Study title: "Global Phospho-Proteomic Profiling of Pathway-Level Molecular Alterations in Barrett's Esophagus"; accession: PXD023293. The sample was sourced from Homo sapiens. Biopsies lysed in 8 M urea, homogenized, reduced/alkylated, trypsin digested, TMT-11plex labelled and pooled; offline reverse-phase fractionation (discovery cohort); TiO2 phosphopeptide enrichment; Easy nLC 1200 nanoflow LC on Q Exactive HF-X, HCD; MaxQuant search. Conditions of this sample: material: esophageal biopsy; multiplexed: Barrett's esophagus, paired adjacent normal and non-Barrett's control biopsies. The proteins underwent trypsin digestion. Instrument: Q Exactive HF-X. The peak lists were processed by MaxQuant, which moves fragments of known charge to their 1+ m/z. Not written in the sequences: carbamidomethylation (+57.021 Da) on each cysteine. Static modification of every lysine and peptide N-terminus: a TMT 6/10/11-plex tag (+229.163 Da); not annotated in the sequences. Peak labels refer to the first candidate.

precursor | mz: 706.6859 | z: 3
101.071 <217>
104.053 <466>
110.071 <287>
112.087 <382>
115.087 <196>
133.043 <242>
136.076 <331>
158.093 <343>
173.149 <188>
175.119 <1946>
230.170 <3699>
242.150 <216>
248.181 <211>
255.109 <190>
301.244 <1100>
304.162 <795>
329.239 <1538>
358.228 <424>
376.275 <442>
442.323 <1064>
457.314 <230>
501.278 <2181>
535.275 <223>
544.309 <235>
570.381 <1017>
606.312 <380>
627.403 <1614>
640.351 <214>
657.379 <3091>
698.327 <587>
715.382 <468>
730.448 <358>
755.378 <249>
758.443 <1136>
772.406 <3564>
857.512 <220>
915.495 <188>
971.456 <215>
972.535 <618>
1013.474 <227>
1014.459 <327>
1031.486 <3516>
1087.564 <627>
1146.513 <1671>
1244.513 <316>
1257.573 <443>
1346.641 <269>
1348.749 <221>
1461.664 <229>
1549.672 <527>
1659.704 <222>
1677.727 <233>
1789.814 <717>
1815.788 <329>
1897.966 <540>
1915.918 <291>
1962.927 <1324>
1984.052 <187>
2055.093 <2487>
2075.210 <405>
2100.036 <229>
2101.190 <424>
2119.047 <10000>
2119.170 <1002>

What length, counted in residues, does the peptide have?
18 residues.

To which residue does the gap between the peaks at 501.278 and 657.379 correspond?
The two peaks differ by 156.101; this matches arginine (R), residue mass 156.101.

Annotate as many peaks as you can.
175.12 y1 +R, 501.28 y5, 657.38 y6 +R, 772.41 y7 +D, 1031.49 y10 +GSD, 1146.51 y11 +D, 1789.81 y17, 329.24 b1 +V, 442.32 b2 +L, 570.38 b3 +Q, 627.40 b4 +G, 758.44 b5 +M, 857.51 b6 +V, 972.54 b7 +D, 1087.56 b8 +D, 1346.64 b11 +GSD, 1461.66 b12 +D, 158.09 y1-NH3, 640.35 y6-NH3, 755.38 y7-NH3, 1013.47 y10-H2O, 1014.46 y10-NH3, 1244.51 y12-NH3, 1659.70 y16-NH3, 301.24 a1, 730.45 a5, 242.15 internal LQ, 101.07 immonium Q, 104.05 immonium M, 112.09 immonium R-NH3, 230.17 cleaved tag

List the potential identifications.
VLQGMVDDGSDDRPAGTR [99%]